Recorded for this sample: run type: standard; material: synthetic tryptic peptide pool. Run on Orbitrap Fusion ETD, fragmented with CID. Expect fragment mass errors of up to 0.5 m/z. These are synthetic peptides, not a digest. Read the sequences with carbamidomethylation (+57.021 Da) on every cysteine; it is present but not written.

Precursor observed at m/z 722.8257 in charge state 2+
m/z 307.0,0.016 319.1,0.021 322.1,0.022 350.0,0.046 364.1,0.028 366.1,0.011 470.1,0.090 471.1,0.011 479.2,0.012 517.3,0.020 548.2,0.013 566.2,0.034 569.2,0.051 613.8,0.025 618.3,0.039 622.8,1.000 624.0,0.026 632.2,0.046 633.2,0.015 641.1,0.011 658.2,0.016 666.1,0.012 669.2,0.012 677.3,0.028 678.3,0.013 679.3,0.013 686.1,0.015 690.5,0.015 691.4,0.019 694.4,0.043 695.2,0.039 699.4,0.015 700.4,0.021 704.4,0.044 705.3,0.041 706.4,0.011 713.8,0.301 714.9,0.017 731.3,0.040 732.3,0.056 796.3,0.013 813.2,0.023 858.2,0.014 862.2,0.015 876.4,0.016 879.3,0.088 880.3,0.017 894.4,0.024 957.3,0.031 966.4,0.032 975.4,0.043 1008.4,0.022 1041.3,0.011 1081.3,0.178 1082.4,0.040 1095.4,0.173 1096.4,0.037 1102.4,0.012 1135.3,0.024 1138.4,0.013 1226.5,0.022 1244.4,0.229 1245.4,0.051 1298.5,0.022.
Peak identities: 622.8 y9 2+; 713.8 p-H2O 2+; 1244.4 y9; 1081.3 y8; 470.1 y3; 879.3 y6; 732.3 y5; 1245.4 y9 13C; 569.2 y4; 975.4 b8; 1082.4 y8 13C; 695.2 b6-H2O; 566.2 b5; 966.4 y7; 957.3 b8-H2O; 364.1 b3; 1298.5 b10; 1226.5 y9-H2O; 880.3 y6 13C; 307.0 y2; 1138.4 b9; 471.1 y3 13C
Likeliest peptide: SIYN(+0.98)SFYVYCK, 99%
PTMs: deamidation on N4; Molecular formula: C68H93N13O20S; Calculated monoisotopic mass: 1443.6381 Da; Mass error: -0.8 ppm; Explained intensity: 69%